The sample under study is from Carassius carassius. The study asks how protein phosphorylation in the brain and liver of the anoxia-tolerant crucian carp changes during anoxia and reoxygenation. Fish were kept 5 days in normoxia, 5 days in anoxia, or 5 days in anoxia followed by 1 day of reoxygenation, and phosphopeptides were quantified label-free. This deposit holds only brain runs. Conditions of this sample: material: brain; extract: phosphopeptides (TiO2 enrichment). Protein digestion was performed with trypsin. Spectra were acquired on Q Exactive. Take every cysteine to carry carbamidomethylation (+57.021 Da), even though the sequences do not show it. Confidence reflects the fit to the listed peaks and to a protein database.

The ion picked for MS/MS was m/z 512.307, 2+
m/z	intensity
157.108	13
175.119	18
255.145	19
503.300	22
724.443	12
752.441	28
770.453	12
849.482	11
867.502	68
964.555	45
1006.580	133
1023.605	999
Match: RPSLGAVAPR (90%)
PTMs: none; Calculated mass: 1022.5985 Da; Cleavages seen: 4 of 9; From protein: Caltractin (LOC113113574, A0A6P6QQH7); Stretches of unproven order: S3-A8
Fragment assignments: 157.108 y1-H2O, 175.119 y1, 255.145 y2-NH3, 503.300 prec-H2O^2, 724.443 a8, 752.441 b8, 770.453 y8, 867.502 y9, 1023.605 prec